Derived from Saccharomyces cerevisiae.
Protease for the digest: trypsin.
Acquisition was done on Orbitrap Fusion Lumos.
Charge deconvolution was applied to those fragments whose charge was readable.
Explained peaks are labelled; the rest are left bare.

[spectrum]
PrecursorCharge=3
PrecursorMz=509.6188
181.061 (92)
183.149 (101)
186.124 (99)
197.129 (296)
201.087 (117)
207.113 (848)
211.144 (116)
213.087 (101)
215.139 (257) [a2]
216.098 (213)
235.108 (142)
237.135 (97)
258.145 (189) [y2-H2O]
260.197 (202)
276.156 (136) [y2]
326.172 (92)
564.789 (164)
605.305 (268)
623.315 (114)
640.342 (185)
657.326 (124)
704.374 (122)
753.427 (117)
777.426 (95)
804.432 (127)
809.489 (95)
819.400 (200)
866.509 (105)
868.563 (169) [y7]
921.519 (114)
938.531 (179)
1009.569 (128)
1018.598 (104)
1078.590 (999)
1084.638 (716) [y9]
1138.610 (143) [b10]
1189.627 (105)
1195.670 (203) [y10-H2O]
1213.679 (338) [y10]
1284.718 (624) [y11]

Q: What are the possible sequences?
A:
1. ELAESEIRPLIEK (prob. 99%)

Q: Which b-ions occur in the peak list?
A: b10.

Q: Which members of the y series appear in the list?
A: y2, y7, y9, y10 and y11.

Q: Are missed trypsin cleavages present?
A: It has none.

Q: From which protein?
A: DNA repair protein RAD50 (RAD50, P12753), residues 786 to 798.